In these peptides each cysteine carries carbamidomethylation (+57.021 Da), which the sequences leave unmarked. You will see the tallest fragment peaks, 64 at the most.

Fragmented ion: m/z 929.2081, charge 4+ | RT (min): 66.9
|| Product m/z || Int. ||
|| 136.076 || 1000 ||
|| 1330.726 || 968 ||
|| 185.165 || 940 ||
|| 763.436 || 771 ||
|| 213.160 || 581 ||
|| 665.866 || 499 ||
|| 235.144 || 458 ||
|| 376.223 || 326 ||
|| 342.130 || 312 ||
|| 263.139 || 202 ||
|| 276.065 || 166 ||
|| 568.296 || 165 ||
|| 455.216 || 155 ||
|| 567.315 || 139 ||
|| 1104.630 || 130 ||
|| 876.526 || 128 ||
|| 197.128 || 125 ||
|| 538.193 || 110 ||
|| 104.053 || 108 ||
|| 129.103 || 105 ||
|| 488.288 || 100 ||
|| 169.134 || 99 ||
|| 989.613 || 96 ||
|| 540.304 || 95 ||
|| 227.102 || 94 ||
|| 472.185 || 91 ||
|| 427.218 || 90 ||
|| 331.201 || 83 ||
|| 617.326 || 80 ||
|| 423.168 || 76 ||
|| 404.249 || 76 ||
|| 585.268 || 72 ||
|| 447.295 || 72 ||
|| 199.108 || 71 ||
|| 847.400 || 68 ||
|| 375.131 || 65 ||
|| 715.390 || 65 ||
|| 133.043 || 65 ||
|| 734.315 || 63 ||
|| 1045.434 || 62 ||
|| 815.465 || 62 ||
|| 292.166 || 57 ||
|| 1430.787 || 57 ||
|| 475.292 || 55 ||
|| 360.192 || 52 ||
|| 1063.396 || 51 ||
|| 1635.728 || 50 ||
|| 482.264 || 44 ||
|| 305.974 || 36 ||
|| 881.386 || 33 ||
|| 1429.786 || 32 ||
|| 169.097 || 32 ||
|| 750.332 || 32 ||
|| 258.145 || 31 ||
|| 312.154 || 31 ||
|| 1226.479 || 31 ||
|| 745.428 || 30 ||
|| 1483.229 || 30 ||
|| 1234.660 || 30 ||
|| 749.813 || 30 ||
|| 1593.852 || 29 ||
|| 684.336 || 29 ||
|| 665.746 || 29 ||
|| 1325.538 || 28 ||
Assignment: LVYVCDPVLGDKWDGEGSMYVPEDLLPVYKEK
Probability: 90%
PTMs: only the fixed ones | Molecular formula: C170H257N37O52S2 | Error: -0.3 ppm | Matched intensity: 89% | Bond coverage: 12 of 31 | Protein: Pyridoxal kinase (PDXK, O00764) | Residues: 108-139 | Taxon: Homo sapiens | Measured neutral mass: 3712.803 Da | Order taken from the database: L1-V2, C5-P7, V8-Y20, P22-E23, P27-V28, K30-K32
Ion assignments: {"y3": 404.25, "y4": 567.32, "y6": 763.44, "y7": 876.53, "y8": 989.61, "y9": 1104.63, "y11": 1330.73, "y11^2": 665.87, "y12": 1429.79, "b2": 213.16, "b3": 376.22, "b4": 475.29, "b7": 847.40, "y1-H2O": 129.10, "y2-H2O": 258.15, "y6-H2O": 745.43, "a2": 185.17, "a4": 447.30, "internal-PV-CO": 169.13, "internal-PV": 197.13, "internal-PE-CO": 199.11, "internal-PE": 227.10, "internal-VY-CO": 235.14, "internal-VY": 263.14, "internal-CD": 276.07, "internal-YK": 292.17, "internal-DPV": 312.15, "internal-PED": 342.13, "internal-YVP": 360.19, "internal-VCD": 375.13, "internal-YVC": 423.17, "internal-PEDL": 455.22, "internal-VCDP": 472.19, "internal-PVLGD": 482.26, "internal-PVYK": 488.29, "internal-YVCD": 538.19, "internal-PEDLL": 568.30, "internal-PVYKE": 617.33, "imm M": 104.05, "imm C(cam)": 133.04, "imm Y": 136.08}

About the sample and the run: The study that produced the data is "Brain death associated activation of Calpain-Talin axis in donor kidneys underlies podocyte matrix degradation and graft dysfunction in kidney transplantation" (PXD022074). Sample from Homo sapiens. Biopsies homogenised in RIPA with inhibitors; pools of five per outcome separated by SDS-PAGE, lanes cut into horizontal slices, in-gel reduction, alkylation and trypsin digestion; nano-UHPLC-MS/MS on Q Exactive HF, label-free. Sample conditions: run type: fraction series; material: kidney cortex biopsy, pooled; fraction: gel slice 16. The proteins had been digested by trypsin. The mass spectrometer used for acquisition was Q Exactive HF.